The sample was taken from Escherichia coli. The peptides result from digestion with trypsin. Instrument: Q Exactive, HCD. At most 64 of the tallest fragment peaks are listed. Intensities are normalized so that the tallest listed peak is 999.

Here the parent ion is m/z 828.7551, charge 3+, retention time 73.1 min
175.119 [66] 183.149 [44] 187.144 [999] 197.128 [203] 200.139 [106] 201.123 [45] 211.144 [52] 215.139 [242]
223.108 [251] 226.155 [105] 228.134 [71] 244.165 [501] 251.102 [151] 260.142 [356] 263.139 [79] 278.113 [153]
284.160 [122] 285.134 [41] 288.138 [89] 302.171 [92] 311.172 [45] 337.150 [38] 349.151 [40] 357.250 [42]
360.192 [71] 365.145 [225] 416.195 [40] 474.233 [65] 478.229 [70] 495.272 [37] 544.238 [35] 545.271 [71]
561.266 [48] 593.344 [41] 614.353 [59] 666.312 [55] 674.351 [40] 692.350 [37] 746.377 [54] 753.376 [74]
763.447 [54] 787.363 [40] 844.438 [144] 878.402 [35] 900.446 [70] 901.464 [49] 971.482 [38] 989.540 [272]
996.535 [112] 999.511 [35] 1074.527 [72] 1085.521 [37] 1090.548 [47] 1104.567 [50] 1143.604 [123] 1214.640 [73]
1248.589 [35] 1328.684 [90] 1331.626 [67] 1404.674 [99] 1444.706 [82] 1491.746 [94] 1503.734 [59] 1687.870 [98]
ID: (+57.02)-MVQAPIFHVNADDPEAVAFVTR (tentative)
Observed mass: 2483.243 Da
Interpreted peaks:
175.119 [66][y1] 183.149 [44][?] 187.144 [999][?] 197.128 [203][?] 200.139 [106][?] 201.123 [45][?] 211.144 [52][?] 215.139 [242][?]
223.108 [251][?] 226.155 [105][?] 228.134 [71][?] 244.165 [501][?] 251.102 [151][?] 260.142 [356][a2] 263.139 [79][?] 278.113 [153][?]
284.160 [122][?] 285.134 [41][?] 288.138 [89][b2] 302.171 [92][?] 311.172 [45][?] 337.150 [38][?] 349.151 [40][?] 357.250 [42][?]
360.192 [71][?] 365.145 [225][?] 416.195 [40][b3] 474.233 [65][?] 478.229 [70][?] 495.272 [37][y9++] 544.238 [35][?] 545.271 [71][?]
561.266 [48][?] 593.344 [41][y5] 614.353 [59][?] 666.312 [55][?] 674.351 [40][?] 692.350 [37][?] 746.377 [54][?] 753.376 [74][?]
763.447 [54][y7] 787.363 [40][?] 844.438 [144][b7] 878.402 [35][?] 900.446 [70][?] 901.464 [49][?] 971.482 [38][?] 989.540 [272][y9]
996.535 [112][?] 999.511 [35][y18++] 1074.527 [72][?] 1085.521 [37][?] 1090.548 [47][y20-NH3++] 1104.567 [50][y10] 1143.604 [123][?] 1214.640 [73][?]
1248.589 [35][?] 1328.684 [90][?] 1331.626 [67][?] 1404.674 [99][y13] 1444.706 [82][?] 1491.746 [94][?] 1503.734 [59][y14] 1687.870 [98][?]